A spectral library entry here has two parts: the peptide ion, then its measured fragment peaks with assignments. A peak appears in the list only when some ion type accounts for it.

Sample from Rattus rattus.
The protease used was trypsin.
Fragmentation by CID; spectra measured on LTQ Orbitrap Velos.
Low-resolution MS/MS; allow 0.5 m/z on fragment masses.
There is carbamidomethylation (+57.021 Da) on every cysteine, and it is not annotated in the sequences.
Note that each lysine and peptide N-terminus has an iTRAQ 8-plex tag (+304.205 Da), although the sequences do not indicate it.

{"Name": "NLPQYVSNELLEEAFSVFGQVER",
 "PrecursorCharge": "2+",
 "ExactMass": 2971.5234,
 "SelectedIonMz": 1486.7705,
 "ions": [[419.30, 30, "b1"], [504.34, 58, "a2"], [531.51, 14, "y4"], [532.27, 85, "b2"], [533.35, 14, "b2 13C"], [588.37, 17, "y5"], [629.51, 11, "b3"], [735.43, 62, "y6"], [736.51, 15, "y6 13C"], [740.56, 11, "b4-NH3"], [757.52, 24, "b4"], [758.59, 9, "b4 13C"], [892.67, 30, "a5"], [920.55, 47, "b5"], [921.58, 80, "y8"], [922.54, 28, "y8 13C"], [991.79, 10, "a6"], [1002.74, 8, "b6-NH3"], [1019.75, 36, "b6"], [1020.68, 16, "b6 13C"], [1068.65, 46, "y9"], [1069.62, 23, "y9 13C"], [1089.81, 12, "b7-NH3"], [1139.80, 93, "y10"], [1140.71, 79, "y10 13C"], [1220.74, 12, "b8"], [1251.69, 7, "y11-NH3"], [1268.60, 62, "y11"], [1269.71, 56, "y11 13C"], [1332.73, 19, "b9-NH3"], [1349.67, 42, "b9"], [1350.79, 22, "b9 13C"], [1379.73, 10, "y12-H2O"], [1380.76, 29, "y12-NH3"], [1397.76, 52, "y12"], [1398.75, 48, "y12 13C"], [1434.78, 10, "a10"], [1445.81, 8, "b10-NH3"], [1510.76, 34, "y13"], [1575.88, 21, "b11"], [1576.78, 15, "b11 13C"], [1623.93, 44, "y14"], [1676.99, 8, "a12"], [1688.10, 7, "b12-NH3"], [1705.01, 26, "b12"], [1752.86, 15, "y15"], [1834.13, 47, "b13"], [1835.02, 33, "b13 13C"], [1866.92, 27, "y16"], [1867.95, 26, "y16 13C"], [1953.97, 100, "y17"]]}
Confidence: 0.99